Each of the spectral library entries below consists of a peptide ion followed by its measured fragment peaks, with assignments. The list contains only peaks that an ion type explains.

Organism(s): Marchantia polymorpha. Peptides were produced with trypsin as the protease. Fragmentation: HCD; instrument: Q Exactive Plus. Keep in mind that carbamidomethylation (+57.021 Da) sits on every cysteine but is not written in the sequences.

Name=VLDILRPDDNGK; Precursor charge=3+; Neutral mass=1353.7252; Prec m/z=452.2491
Product m/z | rel. int. | annotation
129.10 | 356 | y1-18
130.09 | 201 | y1-17
147.11 | 236 | y1
185.16 | 712 | a2
186.12 | 54 | y2-18
201.12 | 311 | int. LD-28
204.13 | 166 | y2
213.16 | 195 | b2
229.12 | 120 | int. LD
301.15 | 54 | y3-17
318.18 | 183 | y3
342.20 | 39 | int. LDI
433.20 | 56 | y4
457.74 | 126 | y8^2
498.30 | 70 | int. DILR
505.77 | 50 | y9-17^2
514.28 | 218 | y9^2
562.79 | 45 | y10-18^2
563.28 | 167 | y10-17^2
571.79 | 999 | y10^2
619.33 | 48 | y11-18^2
619.82 | 77 | y11-17^2
628.34 | 522 | y11^2
645.28 | 99 | y6
801.38 | 59 | y7
897.43 | 61 | y8-17
914.47 | 87 | y8
END
Conf.: very strong, 99%

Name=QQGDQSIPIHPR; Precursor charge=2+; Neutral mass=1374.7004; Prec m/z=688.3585
Product m/z | rel. int. | annotation
110.07 | 112 | H immonium
175.12 | 151 | y1
239.11 | 96 | b2-18
240.10 | 99 | b2-17
257.12 | 92 | b2
272.17 | 406 | y2
409.23 | 151 | y3
411.16 | 122 | b4-18
412.14 | 148 | b4-17
429.17 | 84 | b4
540.20 | 105 | b5-17
619.37 | 999 | y5
626.25 | 49 | b6-18
627.24 | 94 | b6-17
679.35 | 694 | parent-18^2
732.45 | 118 | y6
819.48 | 160 | y7
947.53 | 196 | y8
END
Conf.: very strong, 99%

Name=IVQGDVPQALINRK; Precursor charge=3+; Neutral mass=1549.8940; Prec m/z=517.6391
Product m/z | rel. int. | annotation
101.07 | 236 | Q immonium
129.10 | 207 | y1-18
130.09 | 90 | y1-17
147.11 | 82 | y1
185.16 | 999 | a2
186.09 | 65 | int. QG
213.16 | 284 | b2
226.12 | 163 | int. PQ
228.13 | 81 | int. VQ
297.15 | 69 | int. PQA
301.11 | 255 | int. QGD
341.22 | 39 | b3
400.18 | 122 | int. VQGD
413.25 | 36 | y7-17^2
417.26 | 85 | y3
470.29 | 781 | y8^2
519.82 | 175 | y9^2
530.34 | 177 | y4
605.85 | 196 | y11^2
643.43 | 163 | y5
660.87 | 261 | y12-18^2
661.37 | 330 | y12-17^2
669.88 | 179 | y12^2
714.46 | 257 | y6
842.52 | 100 | y7
939.57 | 843 | y8
1038.64 | 60 | y9
1210.68 | 53 | y11
END
Conf.: very strong, 99%